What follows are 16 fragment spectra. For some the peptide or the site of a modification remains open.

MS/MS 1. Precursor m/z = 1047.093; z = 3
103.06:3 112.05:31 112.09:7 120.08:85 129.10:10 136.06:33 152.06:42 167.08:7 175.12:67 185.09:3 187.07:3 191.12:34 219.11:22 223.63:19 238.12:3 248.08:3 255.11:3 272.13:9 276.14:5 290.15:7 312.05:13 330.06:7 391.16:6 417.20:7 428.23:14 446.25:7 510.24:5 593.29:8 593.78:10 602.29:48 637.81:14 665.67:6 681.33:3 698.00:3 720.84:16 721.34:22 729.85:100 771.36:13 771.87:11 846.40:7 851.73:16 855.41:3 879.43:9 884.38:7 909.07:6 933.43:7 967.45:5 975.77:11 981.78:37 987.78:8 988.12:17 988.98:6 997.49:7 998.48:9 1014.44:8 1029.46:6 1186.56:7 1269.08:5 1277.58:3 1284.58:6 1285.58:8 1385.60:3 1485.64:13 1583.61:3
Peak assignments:
175.12 y1 +R
290.15 y2 +D
446.25 y3 +R
223.63 y3(2+)
417.20 y7(2+)
602.29 y11(2+)
637.81 y12(2+) +A
681.33 y13(2+) +S
729.85 y14(2+) +P
219.11 b2 +FA
276.14 b3 +G
391.16 b4 +D
272.13 y2-H2O
428.23 y3-H2O
1186.56 y11-NH3
593.29 y11-H2O(2+)
593.78 y11-NH3(2+)
720.84 y14-H2O(2+)
721.34 y14-NH3(2+)
771.36 y15-H3PO4(2+)
1583.61 b15-H3PO4
191.12 a2
1014.44 precursor-H3PO4(3+)
167.08 int. PS-H2O
185.09 int. PS
187.07 int. GE
112.09 R-NH3 immonium
120.08 F immonium
Plausible peptides:
1. FAGDGEEEDGARS[Phospho]VT[Phospho]PSAPSSVTNGDRDR 85%
Modifications: phosphorylation on S13 and phosphorylation on T15

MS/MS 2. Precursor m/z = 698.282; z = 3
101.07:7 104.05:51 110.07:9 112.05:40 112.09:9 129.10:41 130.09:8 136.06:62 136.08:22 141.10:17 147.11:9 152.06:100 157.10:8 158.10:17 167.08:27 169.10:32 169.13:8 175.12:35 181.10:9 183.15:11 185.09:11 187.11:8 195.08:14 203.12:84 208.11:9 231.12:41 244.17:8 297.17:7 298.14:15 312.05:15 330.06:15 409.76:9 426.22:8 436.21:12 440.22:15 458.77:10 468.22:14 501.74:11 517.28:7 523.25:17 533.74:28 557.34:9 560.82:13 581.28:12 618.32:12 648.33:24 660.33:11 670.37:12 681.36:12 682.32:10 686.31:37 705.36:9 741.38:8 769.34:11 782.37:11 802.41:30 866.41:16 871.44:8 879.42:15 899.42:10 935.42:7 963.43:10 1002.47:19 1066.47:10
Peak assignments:
175.12 y1 +R
426.22 y3 +HN
782.37 y6 +PMQ
879.42 y7 +P
440.22 y7(2+)
157.10 b2 +VG
769.34 y15-H3PO4(2+)
129.10 a2
101.07 Q immonium
104.05 M immonium
110.07 H immonium
112.09 R-NH3 immonium
Plausible peptides:
1. VGM[Oxidation]GPSAADMGGS[Phospho]PPMQHNR 65%
2. VGMGPS[Phospho]AADM[Oxidation]GGSPPMQHNR 15%
3. VGM[Oxidation]GPS[Phospho]AADMGGSPPMQHNR 5%

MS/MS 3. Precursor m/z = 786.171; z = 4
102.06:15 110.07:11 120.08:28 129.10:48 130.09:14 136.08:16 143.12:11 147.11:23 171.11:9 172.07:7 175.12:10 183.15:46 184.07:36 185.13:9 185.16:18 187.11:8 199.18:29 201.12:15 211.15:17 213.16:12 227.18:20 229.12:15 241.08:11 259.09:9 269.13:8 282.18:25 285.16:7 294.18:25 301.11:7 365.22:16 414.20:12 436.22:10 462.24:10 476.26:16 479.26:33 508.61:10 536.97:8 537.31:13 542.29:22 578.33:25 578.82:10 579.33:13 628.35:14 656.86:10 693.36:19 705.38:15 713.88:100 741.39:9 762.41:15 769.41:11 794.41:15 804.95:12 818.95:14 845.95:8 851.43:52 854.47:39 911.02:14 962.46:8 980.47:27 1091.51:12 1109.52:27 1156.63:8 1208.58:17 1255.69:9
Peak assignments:
147.11 y1 +K
294.18 y2 +F
365.22 y3 +A
479.26 y4 +N
578.33 y5 +V
693.36 y6 +D
794.41 y7 +T
851.43 y8 +G
980.47 y9 +E
1109.52 y10 +E
1208.58 y11 +V
227.18 b2 +IL
1156.63 b11
578.82 b11(2+)
1255.69 b12 +V
628.35 b12(2+)
656.86 b13(2+) +G
713.88 b14(2+) +N
476.26 b14(3+)
762.41 b15(2+) +P
508.61 b15(3+)
818.95 b16(2+) +I
854.47 b17(2+) +A
911.02 b18(2+) +I
129.10 y1-H2O
130.09 y1-NH3
462.24 y4-NH3
962.46 y9-H2O
1091.51 y10-H2O
705.38 b14-NH3(2+)
845.95 b17-NH3(2+)
199.18 a2
143.12 int. VA-CO
171.11 int. VA
172.07 int. GN
183.15 int. PI-CO
185.13 int. IA
185.16 int. LV-CO
201.12 int. VE-CO
211.15 int. PI
213.16 int. LV
229.12 int. VE
241.08 int. EE-H2O
259.09 int. EE
269.13 int. GNP
282.18 int. PIA
285.16 int. VNA
102.06 E immonium
120.08 F immonium
Plausible peptides:
1. ILKDSGEKDVAVGNPIAILVEEGTDVNAFK 99%
Modifications: none

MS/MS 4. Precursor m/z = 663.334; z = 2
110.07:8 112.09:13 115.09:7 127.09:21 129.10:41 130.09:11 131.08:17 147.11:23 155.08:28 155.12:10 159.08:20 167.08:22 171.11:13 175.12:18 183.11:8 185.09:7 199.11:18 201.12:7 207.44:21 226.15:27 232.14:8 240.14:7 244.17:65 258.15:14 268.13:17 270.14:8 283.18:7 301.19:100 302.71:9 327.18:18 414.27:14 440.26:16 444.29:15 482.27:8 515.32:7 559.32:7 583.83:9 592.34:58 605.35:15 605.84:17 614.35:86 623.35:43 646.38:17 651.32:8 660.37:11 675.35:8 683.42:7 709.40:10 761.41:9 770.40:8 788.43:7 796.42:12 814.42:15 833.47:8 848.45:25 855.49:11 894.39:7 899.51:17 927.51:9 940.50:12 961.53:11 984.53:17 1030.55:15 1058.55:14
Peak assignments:
147.11 y1 +K
244.17 y2 +P
301.19 y3 +G
414.27 y4 +I
515.32 y5 +T
675.35 y6 +C[Carbamidomethyl]
788.43 y7 +I
651.32 b5
129.10 y1-H2O
130.09 y1-NH3
226.15 y2-H2O
283.18 y3-H2O
327.18 b3-H3PO4
440.26 b4-H3PO4
814.42 b7-H3PO4
894.39 b7-H2O
927.51 b8-H3PO4
984.53 b9-H3PO4
614.35 precursor-H3PO4(2+)
112.09 R-NH3 immonium
Plausible peptides:
1. RTS[Phospho]IIC[Carbamidomethyl]TIGPK 75%
2. RT[Phospho]SIIC[Carbamidomethyl]TIGPK 25%

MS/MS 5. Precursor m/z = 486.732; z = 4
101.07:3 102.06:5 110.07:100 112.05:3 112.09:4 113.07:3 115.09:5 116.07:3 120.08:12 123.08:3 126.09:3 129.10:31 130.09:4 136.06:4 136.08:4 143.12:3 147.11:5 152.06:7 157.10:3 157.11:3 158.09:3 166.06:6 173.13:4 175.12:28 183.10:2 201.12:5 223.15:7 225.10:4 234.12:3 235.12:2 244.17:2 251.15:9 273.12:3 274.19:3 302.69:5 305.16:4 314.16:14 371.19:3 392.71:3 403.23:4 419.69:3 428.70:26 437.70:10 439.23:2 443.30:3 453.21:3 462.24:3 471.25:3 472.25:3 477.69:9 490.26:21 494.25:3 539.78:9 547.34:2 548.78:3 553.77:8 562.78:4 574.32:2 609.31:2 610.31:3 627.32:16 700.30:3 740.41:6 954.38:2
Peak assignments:
175.12 y1 +R
403.23 y3 +ID
490.26 y4 +S
627.32 y5 +H
314.16 y5(2+)
740.41 y6 +I
439.23 y7(2+) +H
157.11 b2(2+) +RR
954.38 b7
477.69 b7(2+)
158.09 y1-NH3
273.12 y2-NH3
472.25 y4-H2O
609.31 y5-H2O
305.16 y5-H2O(2+)
371.19 b6-H3PO4(2+)
428.70 b7-H3PO4(2+)
553.77 b9-H3PO4(2+)
610.31 b10-H3PO4(2+)
462.24 precursor-H3PO4(4+)
173.13 int. SI-CO
201.12 int. SI
223.15 int. IH-CO
225.10 int. HS
251.15 int. IH
453.21 int. HSID
102.06 E immonium
110.07 H immonium
112.09 R-NH3 immonium
Plausible peptides:
1. RRTEES[Phospho]DIHIHSIDR 70%
2. RRT[Phospho]EESDIHIHSIDR 30%

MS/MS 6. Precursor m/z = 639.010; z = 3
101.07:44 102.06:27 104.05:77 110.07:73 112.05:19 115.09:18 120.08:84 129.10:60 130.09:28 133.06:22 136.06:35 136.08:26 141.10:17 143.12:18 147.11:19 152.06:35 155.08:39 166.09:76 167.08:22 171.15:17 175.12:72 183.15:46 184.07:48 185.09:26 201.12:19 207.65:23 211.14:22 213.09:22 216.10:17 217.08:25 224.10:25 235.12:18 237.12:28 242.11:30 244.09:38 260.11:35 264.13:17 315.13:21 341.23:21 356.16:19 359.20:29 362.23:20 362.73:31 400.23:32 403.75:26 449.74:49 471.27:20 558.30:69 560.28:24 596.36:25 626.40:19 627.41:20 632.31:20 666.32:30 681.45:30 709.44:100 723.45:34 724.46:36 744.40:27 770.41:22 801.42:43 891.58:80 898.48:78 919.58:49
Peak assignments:
175.12 y1 +R
341.23 b3 +LAR
596.36 b6 +PTG
709.44 b7 +L
403.75 b8(2+) +P
919.58 b9 +L
400.23 y4-H3PO4
471.27 y5-H3PO4
558.30 y6-H3PO4
744.40 y8-H3PO4
801.42 y9-H3PO4
898.48 y10-H3PO4
449.74 y10-H3PO4(2+)
681.45 a7
891.58 a9
216.10 int. SAG
224.10 int. PGS-H2O
242.11 int. PGS
Plausible peptides:
1. LARPTGLPLPGSVSAGVS[Phospho]R 95%
Modifications: phosphorylation on S18

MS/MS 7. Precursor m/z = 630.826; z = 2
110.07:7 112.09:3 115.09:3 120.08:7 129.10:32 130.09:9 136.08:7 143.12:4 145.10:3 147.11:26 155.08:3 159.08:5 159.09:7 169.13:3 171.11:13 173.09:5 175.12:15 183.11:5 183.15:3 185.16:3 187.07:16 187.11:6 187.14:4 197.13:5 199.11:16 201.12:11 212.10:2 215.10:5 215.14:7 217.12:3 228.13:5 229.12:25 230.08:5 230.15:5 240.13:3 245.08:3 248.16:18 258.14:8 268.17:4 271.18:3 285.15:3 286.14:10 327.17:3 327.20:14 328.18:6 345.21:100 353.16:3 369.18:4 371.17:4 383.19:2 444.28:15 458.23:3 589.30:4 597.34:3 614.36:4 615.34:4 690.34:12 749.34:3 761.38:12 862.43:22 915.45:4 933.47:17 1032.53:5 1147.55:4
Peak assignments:
690.34 y6
761.38 y7 +A
862.43 y8 +T
933.47 y9 +A
1032.53 y10 +V
229.12 b2 +ID
328.18 b3 +V
458.23 y9-H2O(2+)
201.12 a2
286.14 int. DVA
112.09 R-NH3 immonium
Plausible peptides:
1. IDVATATGRDEL 99%
Modifications: none

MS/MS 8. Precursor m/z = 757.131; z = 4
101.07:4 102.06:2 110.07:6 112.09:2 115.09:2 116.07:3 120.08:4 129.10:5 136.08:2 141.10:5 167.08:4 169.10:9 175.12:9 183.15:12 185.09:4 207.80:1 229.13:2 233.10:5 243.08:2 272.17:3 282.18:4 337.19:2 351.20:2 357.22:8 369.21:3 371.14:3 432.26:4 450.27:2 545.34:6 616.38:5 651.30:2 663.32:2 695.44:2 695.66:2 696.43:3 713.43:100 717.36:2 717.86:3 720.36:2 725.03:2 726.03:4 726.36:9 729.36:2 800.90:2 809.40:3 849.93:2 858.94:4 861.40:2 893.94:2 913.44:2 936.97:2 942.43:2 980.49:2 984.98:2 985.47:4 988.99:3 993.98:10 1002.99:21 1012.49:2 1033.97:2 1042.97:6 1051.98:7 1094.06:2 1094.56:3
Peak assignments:
175.12 y1 +R
432.26 y4 +SVA
545.34 y5 +L
616.38 y6 +A
713.43 y7 +P
357.22 y7(2+)
726.36 b12(2+)
1051.98 b18(2+)
229.13 y2-NH3
243.08 b2-H2O
371.14 b3-H2O
717.36 b12-H2O(2+)
809.40 b14-H3PO4(2+)
858.94 b15-H3PO4(2+)
942.43 b16-H2O(2+)
1002.99 b18-H3PO4(2+)
1042.97 b18-H2O(2+)
102.06 a1
233.10 a2
141.10 int. PA-CO
169.10 int. PA
282.18 int. IPA
369.21 int. PALS
101.07 Q immonium
110.07 H immonium
112.09 R-NH3 immonium
717.86 b12-H2O(2+)+i
Plausible peptides:
1. EMQQTSRPLSHRPS[Phospho]VSSNPIPALSVAR 30%
2. EMQQTSRPLS[Phospho]HRPSVSSNPIPALSVAR 30%
3. EMQQTS[Phospho]RPLSHRPSVSSNPIPALSVAR 15%
4. EMQQT[Phospho]SRPLSHRPSVSSNPIPALSVAR 10%

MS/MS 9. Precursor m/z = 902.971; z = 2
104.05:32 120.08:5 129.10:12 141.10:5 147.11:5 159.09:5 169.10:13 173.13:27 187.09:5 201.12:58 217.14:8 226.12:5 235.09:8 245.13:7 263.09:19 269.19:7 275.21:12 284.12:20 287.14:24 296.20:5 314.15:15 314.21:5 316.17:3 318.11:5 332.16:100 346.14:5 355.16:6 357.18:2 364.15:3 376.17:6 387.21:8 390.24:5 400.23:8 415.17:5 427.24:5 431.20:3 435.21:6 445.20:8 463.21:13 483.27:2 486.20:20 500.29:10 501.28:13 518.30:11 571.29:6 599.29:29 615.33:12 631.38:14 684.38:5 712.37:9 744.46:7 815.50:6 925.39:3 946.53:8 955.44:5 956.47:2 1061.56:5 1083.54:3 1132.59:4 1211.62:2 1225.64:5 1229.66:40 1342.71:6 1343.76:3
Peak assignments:
147.11 y1 +K
275.21 y2 +K
390.24 y3 +D
518.30 y4 +Q
631.38 y5 +I
744.46 y6 +L
815.50 y7 +A
946.53 y8 +M
1061.56 y9 +D
1132.59 y10 +A
1229.66 y11 +P
615.33 y11(2+)
1342.71 y12 +L
201.12 b2 +SL
332.16 b3 +M
463.21 b4 +M
129.10 y1-H2O
500.29 y4-H2O
1211.62 y11-H2O
314.15 b3-H2O
445.20 b4-H2O
173.13 a2
435.21 a4
141.10 int. PA-CO
169.10 int. PA
217.14 int. LM-CO
235.09 int. MM-CO
245.13 int. LM
263.09 int. MM
284.12 int. PAD
316.17 int. MAL
318.11 int. ADM
357.18 int. IQD
376.17 int. LMM
415.17 int. PADM
431.20 int. DMAL
486.20 int. PADMA
599.29 int. PADMAL
104.05 M immonium
Plausible peptides:
1. SLMMLPADMALIQDKK 99%
Modifications: none

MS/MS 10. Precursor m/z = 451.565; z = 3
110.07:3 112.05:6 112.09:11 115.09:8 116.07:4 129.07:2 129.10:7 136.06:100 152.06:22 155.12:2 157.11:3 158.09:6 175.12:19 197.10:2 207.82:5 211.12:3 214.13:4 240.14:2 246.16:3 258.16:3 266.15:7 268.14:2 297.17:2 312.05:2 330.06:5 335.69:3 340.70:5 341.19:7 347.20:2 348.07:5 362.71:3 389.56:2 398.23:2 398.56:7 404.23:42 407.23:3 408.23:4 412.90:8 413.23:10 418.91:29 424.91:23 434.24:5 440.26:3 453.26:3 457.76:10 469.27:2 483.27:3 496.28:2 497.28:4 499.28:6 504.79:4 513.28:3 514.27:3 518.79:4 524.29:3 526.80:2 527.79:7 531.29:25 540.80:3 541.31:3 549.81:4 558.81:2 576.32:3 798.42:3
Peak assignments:
175.12 y1 +R
246.16 y2 +A
347.20 y3 +T
434.24 y4 +S
531.29 y5 +P
266.15 y5(2+)
408.23 y8(2+) +GAR
457.76 y9(2+) +V
258.16 b2 +RT
157.11 y1-H2O
158.09 y1-NH3
513.28 y5-H2O
335.69 y6-NH3(2+)
798.42 y8-NH3
499.28 y10-H3PO4(2+)
549.81 y11-H3PO4(2+)
240.14 b2-H2O
341.19 b3-H3PO4
440.26 b4-H3PO4
497.28 b5-H3PO4
362.71 b7-H3PO4(2+)
540.80 b11-H3PO4(2+)
418.91 precursor-H3PO4(3+)
112.09 R-NH3 immonium
541.31 b11-H3PO4(2+)+i
Plausible peptides:
1. RTT[Phospho]VGARPSTAR 98%
Modifications: phosphorylation on T3

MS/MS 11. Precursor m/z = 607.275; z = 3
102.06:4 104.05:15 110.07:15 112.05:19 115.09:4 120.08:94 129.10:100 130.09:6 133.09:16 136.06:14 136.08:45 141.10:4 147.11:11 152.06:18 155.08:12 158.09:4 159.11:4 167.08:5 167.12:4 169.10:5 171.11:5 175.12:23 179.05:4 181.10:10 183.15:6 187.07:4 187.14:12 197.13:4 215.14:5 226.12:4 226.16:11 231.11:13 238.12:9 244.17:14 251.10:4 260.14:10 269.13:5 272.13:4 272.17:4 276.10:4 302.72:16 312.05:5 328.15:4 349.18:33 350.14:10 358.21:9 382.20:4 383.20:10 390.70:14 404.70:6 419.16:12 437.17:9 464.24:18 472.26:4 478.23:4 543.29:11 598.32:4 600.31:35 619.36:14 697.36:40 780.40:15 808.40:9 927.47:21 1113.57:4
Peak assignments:
147.11 y1 +K
244.17 y2 +P
358.21 y4 +GG
472.26 y5 +N
543.29 y6 +A
600.31 y7 +G
697.36 y8 +P
349.18 y8(2+)
260.14 b2 +MK
129.10 y1-H2O
130.09 y1-NH3
226.16 y2-H2O
780.40 y9-H3PO4
390.70 y9-H3PO4(2+)
927.47 y10-H3PO4
464.24 y10-H3PO4(2+)
1113.57 y12-H3PO4
155.08 int. PG
187.07 int. DA
226.12 int. PGA
251.10 int. YS
350.14 int. DAY
437.17 int. DAYS
104.05 M immonium
120.08 F immonium
136.08 Y immonium
Plausible peptides:
1. MKDAYSVFT[Phospho]PGANGGPK 99%
Modifications: phosphorylation on T9

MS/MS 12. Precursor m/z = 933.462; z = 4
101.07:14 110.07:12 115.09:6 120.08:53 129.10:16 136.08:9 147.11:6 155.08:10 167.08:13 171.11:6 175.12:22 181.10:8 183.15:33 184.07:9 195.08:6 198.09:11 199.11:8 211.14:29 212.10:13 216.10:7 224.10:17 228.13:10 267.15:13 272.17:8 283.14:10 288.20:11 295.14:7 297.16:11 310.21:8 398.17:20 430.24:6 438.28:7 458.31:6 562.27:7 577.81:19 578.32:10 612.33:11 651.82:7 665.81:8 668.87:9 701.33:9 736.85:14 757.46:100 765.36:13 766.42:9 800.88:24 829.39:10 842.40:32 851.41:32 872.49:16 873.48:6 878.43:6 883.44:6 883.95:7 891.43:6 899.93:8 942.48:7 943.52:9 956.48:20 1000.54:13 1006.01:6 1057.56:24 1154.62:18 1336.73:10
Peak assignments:
175.12 y1 +R
288.20 y2 +L
458.31 y4 +AV
757.46 y7 +PTT
872.49 y8 +D
943.52 y9 +A
1000.54 y10 +G
1057.56 y11 +G
1154.62 y12 +P
577.81 y12(2+)
295.14 b2 +FF
665.81 b12(2+)
701.33 b13(2+) +A
736.85 b14(2+) +A
765.36 b15(2+) +G
800.88 b16(2+) +A
851.41 b17(2+) +T
899.93 b18(2+) +P
956.48 b19(2+) +I
1006.01 b20(2+) +V
612.33 y13-H3PO4(2+)
1336.73 y14-H3PO4
668.87 y14-H3PO4(2+)
842.40 b17-H2O(2+)
891.43 b18-NH3(2+)
267.15 a2
155.08 int. PG
171.11 int. AV
181.10 int. TP-H2O
183.15 int. PI-CO
198.09 int. QS-H2O
199.11 int. TP
211.14 int. PI
212.10 int. PGG
216.10 int. QS
228.13 int. VQ
283.14 int. PGGA
310.21 int. PIV
398.17 int. PGGAD
101.07 Q immonium
110.07 H immonium
120.08 F immonium
Plausible peptides:
1. FFSGHDDGRTPIAAGATPIVQSALS[Phospho]PGGADPTTAVLR 99%
Modifications: phosphorylation on S25

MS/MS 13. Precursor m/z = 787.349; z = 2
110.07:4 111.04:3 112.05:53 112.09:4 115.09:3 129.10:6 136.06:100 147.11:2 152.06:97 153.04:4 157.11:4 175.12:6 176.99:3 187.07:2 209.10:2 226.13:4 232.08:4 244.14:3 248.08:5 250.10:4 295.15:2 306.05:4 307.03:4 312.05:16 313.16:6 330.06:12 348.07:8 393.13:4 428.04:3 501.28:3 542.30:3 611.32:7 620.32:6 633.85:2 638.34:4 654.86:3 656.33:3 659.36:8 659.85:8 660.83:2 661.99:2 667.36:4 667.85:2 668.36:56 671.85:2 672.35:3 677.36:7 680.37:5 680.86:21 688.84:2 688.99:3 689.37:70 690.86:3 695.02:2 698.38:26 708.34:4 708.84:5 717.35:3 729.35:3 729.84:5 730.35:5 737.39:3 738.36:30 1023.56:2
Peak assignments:
175.12 y1 +R
501.28 y5
542.30 y10(2+)
157.11 y1-H2O
654.86 y12-H3PO4(2+)
226.13 b2-H3PO4
393.13 b3-H3PO4
738.36 precursor-H3PO4(2+)
112.09 R-NH3 immonium
Plausible peptides:
1. S[Phospho]RS[Phospho]PVETRPTAGR 55%
2. S[Phospho]RSPVET[Phospho]RPTAGR 15%
3. SRS[Phospho]PVET[Phospho]RPTAGR 15%

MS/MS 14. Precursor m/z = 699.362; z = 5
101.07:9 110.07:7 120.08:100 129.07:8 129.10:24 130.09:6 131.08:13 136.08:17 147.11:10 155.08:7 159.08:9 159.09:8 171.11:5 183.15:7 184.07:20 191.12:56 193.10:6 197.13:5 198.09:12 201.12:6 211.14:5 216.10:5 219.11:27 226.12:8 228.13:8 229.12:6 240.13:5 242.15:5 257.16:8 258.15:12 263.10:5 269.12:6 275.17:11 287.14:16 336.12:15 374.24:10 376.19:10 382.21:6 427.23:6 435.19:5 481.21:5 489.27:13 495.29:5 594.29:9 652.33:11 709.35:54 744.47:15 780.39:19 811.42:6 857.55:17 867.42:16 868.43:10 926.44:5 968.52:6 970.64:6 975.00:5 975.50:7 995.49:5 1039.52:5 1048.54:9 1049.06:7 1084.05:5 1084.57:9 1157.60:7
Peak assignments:
147.11 y1 +K
275.17 y2 +Q
374.24 y3 +V
489.27 y4 +D
652.33 y5 +Y
709.35 y6 +G
780.39 y7 +A
867.42 y8 +S
995.49 y10 +GA
219.11 b2 +AF
481.21 b4 +FD
594.29 b5 +L
1157.60 b22(2+)
129.10 y1-H2O
130.09 y1-NH3
257.16 y2-H2O
258.15 y2-NH3
191.12 a2
129.07 int. AG
131.08 int. AS-CO
155.08 int. GP
159.08 int. AS
198.09 int. GAS-H2O
201.12 int. DL-CO
216.10 int. GAS
228.13 int. NI
229.12 int. DL
242.15 int. LAG
263.10 int. FD
269.12 int. TAN-H2O
287.14 int. TAN
336.12 int. GYD
376.19 int. FDL
435.19 int. GYDV
101.07 Q immonium
110.07 H immonium
120.08 F immonium
136.08 Y immonium
Plausible peptides:
1. AFFDLLKGPTANIDAIVGHEGFLAGASAGYDVQK 90%
Modifications: none

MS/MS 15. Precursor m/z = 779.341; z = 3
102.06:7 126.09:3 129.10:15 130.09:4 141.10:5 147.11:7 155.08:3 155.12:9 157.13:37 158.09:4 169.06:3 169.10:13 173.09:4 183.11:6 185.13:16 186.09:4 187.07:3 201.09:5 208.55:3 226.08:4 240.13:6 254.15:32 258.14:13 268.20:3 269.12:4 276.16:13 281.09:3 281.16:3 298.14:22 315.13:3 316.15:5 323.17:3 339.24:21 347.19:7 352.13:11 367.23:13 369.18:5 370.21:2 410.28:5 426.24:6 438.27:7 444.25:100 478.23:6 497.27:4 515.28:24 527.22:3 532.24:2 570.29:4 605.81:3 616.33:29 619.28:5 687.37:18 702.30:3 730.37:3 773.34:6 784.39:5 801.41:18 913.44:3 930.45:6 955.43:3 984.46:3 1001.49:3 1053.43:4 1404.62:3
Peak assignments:
147.11 y1 +K
276.16 y2 +E
347.19 y3 +A
444.25 y4 +P
515.28 y5 +A
258.14 y5(2+)
616.33 y6 +T
687.37 y7 +A
801.41 y8 +N
930.45 y9 +E
1001.49 y10 +A
1404.62 y15
185.13 b2 +AL
352.13 b3 +S[Phospho]
129.10 y1-H2O
130.09 y1-NH3
426.24 y4-H2O
497.27 y5-H2O
784.39 y8-NH3
913.44 y9-NH3
984.46 y10-NH3
254.15 b3-H3PO4
367.23 b4-H3PO4
438.27 b5-H3PO4
619.28 b13-H3PO4(2+)
157.13 a2
773.34 precursor-H2O(3+)
141.10 int. AP-CO
155.08 int. AT-H2O
158.09 int. NA-CO
169.10 int. AP
173.09 int. AT
186.09 int. NA
187.07 int. DA
201.09 int. AE
240.13 int. APA
281.09 int. LS[Phospho]
298.14 int. PAE
315.13 int. AEN
369.18 int. APAE
102.06 E immonium
Plausible peptides:
1. ALS[Phospho]LAS[Phospho]TKGGSSDAENATAPAEK 55%
2. ALS[Phospho]LAST[Phospho]KGGSSDAENATAPAEK 25%
3. ALS[Phospho]LASTKGGSS[Phospho]DAENATAPAEK 10%
4. ALS[Phospho]LASTKGGS[Phospho]SDAENATAPAEK 10%

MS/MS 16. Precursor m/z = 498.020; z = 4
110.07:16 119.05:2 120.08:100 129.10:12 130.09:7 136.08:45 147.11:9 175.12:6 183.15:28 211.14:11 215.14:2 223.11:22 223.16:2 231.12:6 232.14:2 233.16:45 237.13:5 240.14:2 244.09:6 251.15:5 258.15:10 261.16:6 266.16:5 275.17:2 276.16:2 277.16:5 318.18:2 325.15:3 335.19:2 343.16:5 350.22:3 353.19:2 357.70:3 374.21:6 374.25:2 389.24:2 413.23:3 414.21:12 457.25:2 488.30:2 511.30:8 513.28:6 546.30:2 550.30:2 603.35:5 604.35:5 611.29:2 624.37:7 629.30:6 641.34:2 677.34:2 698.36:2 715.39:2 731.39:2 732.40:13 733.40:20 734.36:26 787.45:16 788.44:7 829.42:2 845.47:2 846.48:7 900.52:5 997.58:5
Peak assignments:
147.11 y1 +K
275.17 y2 +Q
511.30 y4 +HV
787.45 y6 +YL
900.52 y7 +I
997.58 y8 +P
546.30 y13(3+)
266.16 b2 +KH
353.19 b3 +S
629.30 b5 +EF
829.42 b7 +IS
129.10 y1-H2O
130.09 y1-NH3
258.15 y2-NH3
335.19 b3-H2O
611.29 b5-H2O
183.15 int. PI-CO
211.14 int. PI
223.16 int. LH-CO
233.16 int. FI-CO
237.13 int. HV
251.15 int. LH
261.16 int. FI
350.22 int. LHV
374.21 int. YPI
414.21 int. YLH
513.28 int. YLHV
110.07 H immonium
120.08 F immonium
136.08 Y immonium
Plausible peptides:
1. KHSEFISYPIYLHVQK 99%
Modifications: none

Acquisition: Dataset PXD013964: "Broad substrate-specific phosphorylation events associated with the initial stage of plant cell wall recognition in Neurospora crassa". Organism of origin: Neurospora crassa. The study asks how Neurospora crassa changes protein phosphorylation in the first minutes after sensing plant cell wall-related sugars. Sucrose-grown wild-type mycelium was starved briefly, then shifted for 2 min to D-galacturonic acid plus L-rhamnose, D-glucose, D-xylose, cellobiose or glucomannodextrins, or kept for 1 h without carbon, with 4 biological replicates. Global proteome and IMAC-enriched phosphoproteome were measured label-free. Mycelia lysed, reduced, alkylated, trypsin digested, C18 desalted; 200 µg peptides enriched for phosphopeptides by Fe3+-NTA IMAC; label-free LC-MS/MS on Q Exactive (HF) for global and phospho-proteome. Peptides were generated by digestion with trypsin.